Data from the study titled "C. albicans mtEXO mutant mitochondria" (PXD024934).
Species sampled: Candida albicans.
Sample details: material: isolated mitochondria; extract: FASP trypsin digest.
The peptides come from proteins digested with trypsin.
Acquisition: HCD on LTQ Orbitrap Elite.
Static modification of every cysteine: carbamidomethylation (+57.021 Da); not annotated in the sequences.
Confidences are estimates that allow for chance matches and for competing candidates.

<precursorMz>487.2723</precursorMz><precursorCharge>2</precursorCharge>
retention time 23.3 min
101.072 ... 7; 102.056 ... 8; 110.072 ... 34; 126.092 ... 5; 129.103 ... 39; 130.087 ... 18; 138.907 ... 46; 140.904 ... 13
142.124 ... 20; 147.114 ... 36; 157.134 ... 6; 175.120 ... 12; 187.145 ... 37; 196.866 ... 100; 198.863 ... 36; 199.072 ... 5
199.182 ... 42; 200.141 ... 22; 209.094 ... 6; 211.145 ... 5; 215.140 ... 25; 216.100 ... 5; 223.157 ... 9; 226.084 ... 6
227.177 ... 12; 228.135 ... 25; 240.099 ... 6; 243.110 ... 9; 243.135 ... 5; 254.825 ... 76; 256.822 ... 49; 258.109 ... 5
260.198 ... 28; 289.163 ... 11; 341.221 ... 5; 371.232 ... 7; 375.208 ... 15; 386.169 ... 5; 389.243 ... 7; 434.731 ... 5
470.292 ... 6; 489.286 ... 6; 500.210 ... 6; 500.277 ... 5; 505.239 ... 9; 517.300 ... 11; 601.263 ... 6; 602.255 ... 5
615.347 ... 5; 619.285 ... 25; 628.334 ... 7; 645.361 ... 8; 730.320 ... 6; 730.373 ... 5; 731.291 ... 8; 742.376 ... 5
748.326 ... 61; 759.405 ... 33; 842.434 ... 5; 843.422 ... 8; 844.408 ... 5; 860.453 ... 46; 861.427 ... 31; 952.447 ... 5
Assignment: ITNQQELK (very strong, 99%)
PTMs: none; Theoretical neutral mass: 972.5240 Da; Matched intensity: 31%; From protein: Acetolactate synthase (ILV2, A0A1D8PJF9); Location: 615-622; Observed mass: 972.530 Da; Order taken from the database: none
Fragment assignments:
  101.072 imm Q
  102.056 imm E
  129.103 y1-H2O+
  130.087 y1-NH3+
  147.114 y1+
  187.145 a2+
  215.140 b2+
  260.198 y2+
  371.232 y3-H2O+
  386.169 int(QQE)
  389.243 y3+
  500.210 int(NQQE)
  500.277 y4-NH3+
  517.300 y4+
  628.334 y5-NH3+
  645.361 y5+
  742.376 y6-NH3+
  759.405 y6+
  842.434 y7-H2O+
  843.422 y7-NH3+
  860.453 y7+
Further peaks fit a co-eluting peptide: ILENSEGGR/2 at m/z 487.75, with y1+ 175.120, b2+ 227.177, y3+ 289.163, y5+ 505.239, y6+ 619.285, y7+ 748.326